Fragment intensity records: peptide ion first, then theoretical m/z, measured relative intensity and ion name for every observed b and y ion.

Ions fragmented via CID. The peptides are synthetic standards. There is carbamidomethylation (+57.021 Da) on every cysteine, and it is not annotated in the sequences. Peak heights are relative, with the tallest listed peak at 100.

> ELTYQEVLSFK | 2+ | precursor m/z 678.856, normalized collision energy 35
243.134 [6](b2+)  294.181 [14](y2+)  344.182 [4](b3+)  381.213 [100](y3+)
425.737 [2](y7++)  494.297 [54](y4+)  507.245 [17](b4+)  557.793 [32](y9++)
593.366 [30](y5+)  614.335 [2](y10++)  635.304 [6](b5+)  722.408 [60](y6+)
764.346 [2](b6+)  850.467 [79](y7+)  863.415 [9](b7+)  976.499 [23](b8+)
1013.530 [37](y8+)  1063.531 [5](b9+)  1114.578 [47](y9+)  1210.599 [2](b10+)

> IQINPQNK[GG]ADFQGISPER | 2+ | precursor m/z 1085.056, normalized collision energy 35
355.234 [1](b3+)  401.214 [15](y3+)  469.277 [6](b4+)  488.246 [50](y4+)
601.330 [4](y5+)  658.352 [32](y6+)  694.388 [3](b6+)  784.894 [1](b13++)
786.410 [17](y7+)  802.395 [2](y13++)  808.431 [3](b7+)  850.921 [100](y14++)
907.943 [37](y15++)  933.479 [48](y8+)  964.485 [25](y16++)  1028.514 [29](y17++)
1048.506 [28](y9+)  1050.569 [13](b8+)  1119.543 [37](y10+)  1121.606 [7](b9+)
1236.633 [20](b10+)  1361.681 [14](y11+)  1383.702 [5](b11+)  1475.724 [17](y12+)
1511.760 [12](b12+)  1568.782 [2](b13+)  1603.782 [2](y13+)  1681.866 [25](b14+)
1700.835 [48](y14+)  1768.898 [10](b15+)  1814.878 [9](y15+)  1927.962 [3](y16+)
1994.993 [3](b17+)

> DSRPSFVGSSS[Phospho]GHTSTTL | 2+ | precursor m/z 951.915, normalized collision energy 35
359.167 [4](b3+)  659.336 [1](y6+)  690.321 [2](b6+)  691.280 [1](b13++)
716.357 [2](y7+)  741.804 [3](b14++)  785.320 [2](b15++)  789.389 [9](b7+)
835.844 [1](b16++)  846.410 [6](b8+)  850.886 [3](y16++)  886.368 [3](b17++)
894.402 [100](y17++)  933.442 [15](b9+)  1114.441 [5](y11+)  1213.510 [1](y12+)
1381.553 [3](b13+)  1544.663 [4](y15+)

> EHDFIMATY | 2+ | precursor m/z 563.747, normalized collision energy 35
182.081 [44](y1+)  265.106 [5](b4++)  267.109 [2](b2+)  283.129 [67](y2+)
321.648 [1](b5++)  354.166 [27](y3+)  382.136 [2](b3+)  422.687 [11](b7++)
473.210 [100](b8++)  485.206 [31](y4+)  499.226 [1](y8++)  529.204 [7](b4+)
598.291 [3](y5+)  642.288 [38](b5+)  745.359 [2](y6+)  773.329 [45](b6+)
844.366 [79](b7+)  945.413 [96](b8+)

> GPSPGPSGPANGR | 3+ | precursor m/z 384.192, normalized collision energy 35
155.081 [23](b2+)  173.595 [6](y3++)  232.140 [13](y2+)  257.640 [100](y5++)
286.151 [32](y6++)  339.166 [10](b4+)  346.183 [48](y3+)  378.193 [23](y8++)
406.704 [16](y9++)  417.220 [32](y4+)  455.230 [13](y10++)  498.746 [3](y11++)
514.273 [16](y5+)  571.295 [3](y6+)  580.273 [6](b7+)  637.294 [16](b8+)

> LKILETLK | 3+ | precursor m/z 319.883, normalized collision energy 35
130.602 [15](y2++)  147.113 [23](y1+)  181.126 [12](y3++)  234.681 [12](b4++)
242.186 [15](b2+)  245.647 [4](y4++)  260.197 [15](y2+)  299.202 [54](b5++)
302.189 [19](y5++)  349.726 [19](b6++)  355.270 [8](b3+)  358.731 [23](y6++)
361.245 [96](y3+)  422.779 [100](y7++)  468.354 [12](b4+)  490.287 [31](y4+)
597.397 [4](b5+)

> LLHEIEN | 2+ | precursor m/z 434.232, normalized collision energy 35
133.061 [21](y1+)  227.175 [7](b2+)  262.103 [6](y2+)  364.234 [4](b3+)
368.205 [11](b6++)  375.187 [2](y3+)  377.690 [6](y6++)  493.277 [7](b4+)
504.230 [2](y4+)  606.361 [26](b5+)  641.289 [3](y5+)  735.404 [100](b6+)

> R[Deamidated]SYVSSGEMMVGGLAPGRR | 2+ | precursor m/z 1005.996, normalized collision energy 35
408.188 [1](b3+)  485.294 [5](y4+)  556.331 [2](y5+)  572.808 [7](y11++)
665.840 [4](y13++)  669.415 [2](y6+)  709.356 [5](y14++)  726.437 [3](y7+)
752.872 [7](y15++)  783.458 [2](y8+)  802.406 [4](y16++)  867.384 [1](b8+)
882.527 [3](y9+)  883.937 [9](y17++)  918.940 [13](b18++)  927.453 [100](y18++)
998.425 [48](b9+)  1129.465 [2](b10+)  1144.608 [13](y11+)  1273.650 [2](y12+)
1330.672 [3](y13+)  1504.736 [1](y15+)  1526.698 [2](b15+)  1680.772 [1](b17+)
1836.873 [2](b18+)

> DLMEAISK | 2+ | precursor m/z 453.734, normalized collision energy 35
147.113 [2](y1+)  229.118 [34](b2+)  234.145 [8](y2+)  339.678 [9](y6++)
347.229 [3](y3+)  360.159 [8](b3+)  396.220 [3](y7++)  418.266 [8](y4+)
489.201 [3](b4+)  547.309 [35](y5+)  560.238 [4](b5+)  673.323 [6](b6+)
678.349 [100](y6+)  760.355 [3](b7+)

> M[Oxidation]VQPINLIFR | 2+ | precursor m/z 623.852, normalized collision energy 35
247.111 [21](b2+)  322.187 [13](y2+)  375.170 [39](b3+)  435.271 [12](y3+)
436.771 [3](y7++)  472.222 [2](b4+)  500.801 [11](y8++)  548.355 [7](y4+)
550.335 [4](y9++)  585.307 [8](b5+)  662.398 [11](y5+)  699.349 [2](b6+)
775.482 [2](y6+)  812.433 [5](b7+)  872.535 [100](y7+)  925.518 [6](b8+)
1000.594 [29](y8+)  1072.586 [2](b9+)  1099.662 [1](y9+)

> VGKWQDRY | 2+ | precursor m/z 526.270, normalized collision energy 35
182.081 [14](y1+)  285.192 [9](b3+)  338.182 [30](y2+)  357.682 [3](b6++)
384.177 [3](y5++)  435.733 [76](b7++)  448.225 [76](y6++)  453.209 [21](y3+)
471.271 [26](b4+)  476.735 [77](y7++)  581.268 [45](y4+)  599.330 [5](b5+)
714.357 [15](b6+)  767.347 [100](y5+)  870.458 [12](b7+)  895.442 [4](y6+)
952.464 [5](y7+)